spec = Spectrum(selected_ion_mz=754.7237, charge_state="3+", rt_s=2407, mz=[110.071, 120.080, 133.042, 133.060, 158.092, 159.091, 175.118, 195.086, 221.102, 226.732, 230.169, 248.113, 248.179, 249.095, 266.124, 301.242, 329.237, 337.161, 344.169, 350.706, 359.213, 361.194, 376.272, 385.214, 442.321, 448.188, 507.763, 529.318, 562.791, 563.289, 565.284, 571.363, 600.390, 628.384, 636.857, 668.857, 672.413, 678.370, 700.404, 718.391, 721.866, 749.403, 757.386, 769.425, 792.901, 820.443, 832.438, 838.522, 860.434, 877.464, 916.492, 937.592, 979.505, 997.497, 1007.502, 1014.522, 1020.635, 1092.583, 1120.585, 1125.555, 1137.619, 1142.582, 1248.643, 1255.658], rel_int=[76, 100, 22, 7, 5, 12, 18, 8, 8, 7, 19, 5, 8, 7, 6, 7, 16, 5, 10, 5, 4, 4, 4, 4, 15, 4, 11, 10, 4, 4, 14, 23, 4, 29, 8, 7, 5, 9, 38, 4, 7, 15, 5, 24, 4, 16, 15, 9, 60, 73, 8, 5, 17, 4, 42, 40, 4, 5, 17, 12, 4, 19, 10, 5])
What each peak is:
m/z 120.080: immonium F
m/z 110.071: immonium H
m/z 877.464: y8
m/z 860.434: b5
m/z 1007.502: b6
m/z 1014.522: y9
m/z 700.404: b4
m/z 571.363: b3
m/z 133.042: immonium C(cam)
m/z 230.169: tag ion
m/z 1142.582: y10
m/z 175.118: y1
m/z 979.505: a6
m/z 1120.585: b7
m/z 820.443: y7
m/z 329.237: b1
m/z 442.321: b2
m/z 749.403: y6
m/z 832.438: a5
m/z 565.284: y4
m/z 159.091: immonium W
m/z 1125.555: y10-17
m/z 507.763: y9^2+
m/z 1248.643: b8
m/z 344.169: y2-17
m/z 678.370: y5
m/z 195.086: internal HG
m/z 301.242: a1
m/z 721.866: b10^2+
m/z 266.124: internal QH
m/z 1255.658: y11
m/z 757.386: b11^2+
m/z 672.413: a4
m/z 158.092: y1-17
m/z 1092.583: a7
m/z 337.161: internal HGAA
m/z 361.194: y2
m/z 997.497: y9-17
m/z 792.901: b12^2+
Best match: (+229.16)-VIEEC(+57.02)FIQHGAAIGFWR (confident, 99%)
Chemical formula: C102[13C]4H157N26[15N]O26S | Explained intensity: 81% | Bonds covered: 15 of 16 | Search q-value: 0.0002 | Measured neutral mass: 2261.149 Da | Residues whose order the peaks leave open: G14-F15

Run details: Material from Arabidopsis thaliana was analysed. Conditions of this sample: material: whole seedlings. The digestion used trypsin. These are HCD spectra acquired on Q Exactive.